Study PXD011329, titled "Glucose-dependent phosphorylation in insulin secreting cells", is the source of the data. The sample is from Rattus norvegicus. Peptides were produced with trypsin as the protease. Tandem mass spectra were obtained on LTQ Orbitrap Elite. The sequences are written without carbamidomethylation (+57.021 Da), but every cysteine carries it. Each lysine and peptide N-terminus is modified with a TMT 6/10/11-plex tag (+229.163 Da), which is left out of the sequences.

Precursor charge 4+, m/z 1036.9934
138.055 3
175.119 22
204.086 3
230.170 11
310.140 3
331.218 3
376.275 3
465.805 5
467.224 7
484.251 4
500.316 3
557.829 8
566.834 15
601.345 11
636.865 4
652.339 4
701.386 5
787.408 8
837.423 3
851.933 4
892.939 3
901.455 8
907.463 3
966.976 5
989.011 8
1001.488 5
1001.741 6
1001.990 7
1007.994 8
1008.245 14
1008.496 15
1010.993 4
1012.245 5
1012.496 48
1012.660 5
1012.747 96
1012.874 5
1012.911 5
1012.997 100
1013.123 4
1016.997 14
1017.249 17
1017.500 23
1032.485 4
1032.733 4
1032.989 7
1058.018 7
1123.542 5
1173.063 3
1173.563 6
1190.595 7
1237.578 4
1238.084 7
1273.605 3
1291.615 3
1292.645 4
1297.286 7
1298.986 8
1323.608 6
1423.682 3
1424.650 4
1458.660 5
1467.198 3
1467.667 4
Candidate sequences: {"TLKES[Phospho]DSAEGDETESPEQPTREPWGPTPAPPDR": "likely, 80%", "TLKESDS[Phospho]AEGDETESPEQPTREPWGPTPAPPDR": "long shot, 20%"}
The site of the modification is ambiguous.
Source protein: DENN domain containing 1A (Dennd1a, A0ABK0LPF5); Taxon: Rattus norvegicus
Peak identities for the leading candidate: y1 (175.119), whole tag (230.170), internal PPD (310.140), b1 (331.218), b4++ (465.805), y4-NH3 (467.224), y4 (484.251), b5-H3PO4++ (500.316), b6-H3PO4++ (557.829), b7-H3PO4++ (601.345), b8-H3PO4++ (636.865), y6 (652.339), b9-H3PO4++ (701.386), b11-H3PO4++ (787.408), y15++ (837.423), b12-H3PO4++ (851.933), y16-NH3++ (892.939), y16++ (901.455), y9 (907.463), b14-H3PO4++ (966.976), precursor-H3PO4++++ (1012.496), precursor-H3PO4++++ isotope (1012.747), precursor-H3PO4++++ 2nd isotope (1012.997), precursor-H2O++++ (1032.485), precursor-NH3++++ (1032.733), precursor-NH3++++ isotope (1032.989), y19++ (1058.018), b17-H3PO4++ (1123.542), y21++ (1173.063), y11-NH3 (1173.563), y11 (1190.595), y22++ (1237.578), y22++ isotope (1238.084), y24++ (1323.608), y27-NH3++ (1458.660)